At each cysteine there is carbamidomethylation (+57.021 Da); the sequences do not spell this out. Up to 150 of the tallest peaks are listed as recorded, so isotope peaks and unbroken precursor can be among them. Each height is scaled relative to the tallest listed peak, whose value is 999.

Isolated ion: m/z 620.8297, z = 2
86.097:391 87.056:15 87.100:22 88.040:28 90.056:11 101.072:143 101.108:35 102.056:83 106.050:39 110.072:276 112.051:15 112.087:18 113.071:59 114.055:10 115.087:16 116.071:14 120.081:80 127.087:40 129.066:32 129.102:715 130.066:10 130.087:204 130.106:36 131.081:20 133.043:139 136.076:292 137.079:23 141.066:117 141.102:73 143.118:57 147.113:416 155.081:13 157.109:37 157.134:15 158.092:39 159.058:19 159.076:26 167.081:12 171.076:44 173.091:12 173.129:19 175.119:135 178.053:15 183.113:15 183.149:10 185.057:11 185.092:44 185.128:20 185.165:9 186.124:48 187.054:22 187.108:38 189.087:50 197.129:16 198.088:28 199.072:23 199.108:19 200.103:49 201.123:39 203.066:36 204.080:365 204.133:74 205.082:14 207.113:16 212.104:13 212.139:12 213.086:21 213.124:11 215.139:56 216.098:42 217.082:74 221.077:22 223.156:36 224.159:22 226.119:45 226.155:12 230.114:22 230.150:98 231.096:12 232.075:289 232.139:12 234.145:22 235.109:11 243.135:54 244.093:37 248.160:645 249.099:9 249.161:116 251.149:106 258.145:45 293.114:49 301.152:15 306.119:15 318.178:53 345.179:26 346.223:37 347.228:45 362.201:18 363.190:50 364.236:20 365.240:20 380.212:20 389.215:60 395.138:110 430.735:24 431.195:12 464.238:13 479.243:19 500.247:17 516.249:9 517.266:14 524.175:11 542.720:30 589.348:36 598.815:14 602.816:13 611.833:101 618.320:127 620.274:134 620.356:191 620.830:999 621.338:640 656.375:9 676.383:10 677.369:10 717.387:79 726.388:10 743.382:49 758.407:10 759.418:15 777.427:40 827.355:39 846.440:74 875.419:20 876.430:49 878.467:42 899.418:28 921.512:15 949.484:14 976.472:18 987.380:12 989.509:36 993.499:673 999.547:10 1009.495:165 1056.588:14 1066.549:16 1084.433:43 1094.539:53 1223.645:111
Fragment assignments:
- imm(L/I), 86.10
- imm(L/I) isotope, 87.10
- imm(D), 88.04
- imm(K), 101.11
- imm(R-NH3), 112.09
- imm(F), 120.08
- y1-H2O, 129.10
- y1-NH3, 130.09
- y1-H2O isotope, 130.11
- y1, 147.11
- y2-H2O, 230.15
- y2, 248.16
- y3-H2O, 345.18
- y3, 363.19
- b7-H2O++, 380.21
- b7++, 389.22
- b8-H2O++, 430.74
- y4, 464.24
- b5, 589.35
- precursor-H2O++, 611.83
- precursor++, 620.83
- precursor++ isotope, 621.34
- b6, 676.38
- b7-H2O, 759.42
- b7, 777.43
- b8, 878.47
- b9-NH3, 976.47
- b9, 993.50
- y10-H2O, 1066.55
- b10, 1094.54
Proposed peptides:
* RLFTASTTDTK, probability 0.99
Elemental formula: C53H89N15O19; Mass error: -0.9 ppm; Explained intensity: 49%; Backbone bonds with an ion: 6 of 10; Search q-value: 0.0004; Species: Mus musculus

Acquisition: The specimen is from Mus musculus. The sample: strain: NOD; material: pancreatic islets. Cleaved with trypsin. Instrument used: timsTOF. Where isotope peaks gave a fragment's charge, it was converted to its singly charged m/z.